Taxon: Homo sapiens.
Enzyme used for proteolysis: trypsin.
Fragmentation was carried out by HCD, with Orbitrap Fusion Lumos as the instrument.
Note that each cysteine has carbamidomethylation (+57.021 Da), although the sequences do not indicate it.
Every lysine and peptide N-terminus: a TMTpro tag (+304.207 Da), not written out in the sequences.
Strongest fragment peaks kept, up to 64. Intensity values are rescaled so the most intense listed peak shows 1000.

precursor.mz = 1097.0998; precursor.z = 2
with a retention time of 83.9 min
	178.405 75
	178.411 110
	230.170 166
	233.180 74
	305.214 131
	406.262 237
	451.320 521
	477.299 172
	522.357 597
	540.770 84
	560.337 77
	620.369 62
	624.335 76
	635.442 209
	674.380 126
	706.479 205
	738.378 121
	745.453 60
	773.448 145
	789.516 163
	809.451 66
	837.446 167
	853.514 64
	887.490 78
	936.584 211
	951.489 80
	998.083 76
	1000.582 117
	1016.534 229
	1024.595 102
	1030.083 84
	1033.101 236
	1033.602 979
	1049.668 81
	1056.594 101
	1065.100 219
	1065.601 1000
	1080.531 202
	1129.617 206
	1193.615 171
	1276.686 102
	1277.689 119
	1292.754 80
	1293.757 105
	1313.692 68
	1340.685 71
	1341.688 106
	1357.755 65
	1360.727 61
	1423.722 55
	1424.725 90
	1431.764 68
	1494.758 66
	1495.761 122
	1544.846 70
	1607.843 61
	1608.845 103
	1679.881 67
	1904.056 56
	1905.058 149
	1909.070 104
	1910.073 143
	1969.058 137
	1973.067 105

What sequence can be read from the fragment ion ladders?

Given a precursor m/z of 1097.0998 and a charge of 2+, the neutral mass equals 2192.185 Da.

y series, reading in from the C-terminus, initial value water plus a proton (19.018):
y1 451.320: +432.302 = K(+304.21)
y2 522.357: +71.037 = A
y3 635.442: +113.085 = L/I
y4 706.479: +71.037 = A
y5 853.514: +147.035 = M(+15.99)
y6 1000.582: +147.068 = F
Interval from the last y ion to the full peptide (MH+): 1192.61 = an unread stretch

b ions: N-terminus first, starting mass one proton (1.007):
b1 406.262: +405.255 = T with the terminal +304.21
b2 477.299: +71.037 = A
b3 624.335: +147.036 = M(+15.99)
b4 738.378: +114.043 = N
b5 837.446: +99.068 = V
b6 951.489: +114.043 = N
b7 1080.531: +129.042 = E
b8 1193.615: +113.084 = L/I
b9 1340.685: +147.070 = F

The peptide matched here is TAM[+15.9949]NVNEIFM[+15.9949]AIAK; its mass is calculated as 2192.183 Da. Note that the steps do not separate L from I.

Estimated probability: 95%
Ion assignments:
305.214  whole tag
406.262  b1
451.320  y1
477.299  b2
522.357  y2
560.337  b3-CH4SO
624.335  b3
635.442  y3
674.380  b4-CH4SO
706.479  y4
738.378  b4
773.448  b5-CH4SO
789.516  y5-CH4SO
809.451  a5
837.446  b5
853.514  y5
887.490  b6-CH4SO
936.584  y6-CH4SO
951.489  b6
1000.582  y6
1016.534  b7-CH4SO
1049.668  y7-CH4SO
1065.100  p-CH4SO++
1080.531  b7
1129.617  b8-CH4SO
1193.615  b8
1276.686  b9-CH4SO
1277.689  b9-CH4SO M+1
1292.754  y9-CH4SO
1293.757  y9-CH4SO M+1
1340.685  b9
1341.688  b9 M+1
1423.722  b10-CH4SO
1424.725  b10-CH4SO M+1
1494.758  b11-CH4SO
1607.843  b12-CH4SO
1608.845  b12-CH4SO M+1